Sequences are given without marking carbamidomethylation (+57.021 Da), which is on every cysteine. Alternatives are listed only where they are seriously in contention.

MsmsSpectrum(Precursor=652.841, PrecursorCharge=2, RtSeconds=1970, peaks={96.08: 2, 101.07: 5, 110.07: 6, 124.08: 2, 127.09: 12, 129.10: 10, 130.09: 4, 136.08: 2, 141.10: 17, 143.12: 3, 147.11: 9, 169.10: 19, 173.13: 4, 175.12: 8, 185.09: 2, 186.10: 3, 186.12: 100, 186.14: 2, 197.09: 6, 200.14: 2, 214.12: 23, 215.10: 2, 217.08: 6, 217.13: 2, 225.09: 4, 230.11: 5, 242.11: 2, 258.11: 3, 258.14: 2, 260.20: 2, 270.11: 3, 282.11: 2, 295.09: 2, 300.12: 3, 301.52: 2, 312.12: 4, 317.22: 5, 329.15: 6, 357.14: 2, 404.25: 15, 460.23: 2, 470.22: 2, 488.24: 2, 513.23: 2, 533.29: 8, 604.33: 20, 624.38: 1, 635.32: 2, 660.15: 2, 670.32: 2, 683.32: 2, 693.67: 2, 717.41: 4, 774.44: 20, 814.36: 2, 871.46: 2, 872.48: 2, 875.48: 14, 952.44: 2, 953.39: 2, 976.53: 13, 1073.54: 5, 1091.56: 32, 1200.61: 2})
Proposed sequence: NVDTTGIAESGLK
Assignment confidence: 99%
Alternative assignments: none found
Calculated mass: 1303.6620 Da; Intensity explained: 68%; Backbone bonds with an ion: 11 of 12; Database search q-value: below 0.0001; Stretches of unproven order: N1-V2
Annotation: [(186.12, "a2"), (1091.56, "y11"), (214.12, "b2"), (604.33, "y6"), (774.44, "y8"), (404.25, "y4"), (875.48, "y9"), (976.53, "y10"), (129.10, "y1-H2O"), (147.11, "y1"), (533.29, "y5"), (329.15, "b3"), (217.08, "internal DT"), (197.09, "b2-NH3"), (317.22, "y3"), (1073.54, "y11-H2O"), (130.09, "y1-NH3"), (717.41, "y7"), (312.12, "b3-NH3"), (260.20, "y2"), (513.23, "b5-H2O"), (215.10, "internal VD")]

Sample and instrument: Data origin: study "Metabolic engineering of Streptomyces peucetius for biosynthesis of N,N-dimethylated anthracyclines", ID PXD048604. Sample source (organism): Streptomyces peucetius subsp. caesius. Proteins were subjected to digestion with trypsin. Spectra from Q Exactive HF, fragmentation method HCD.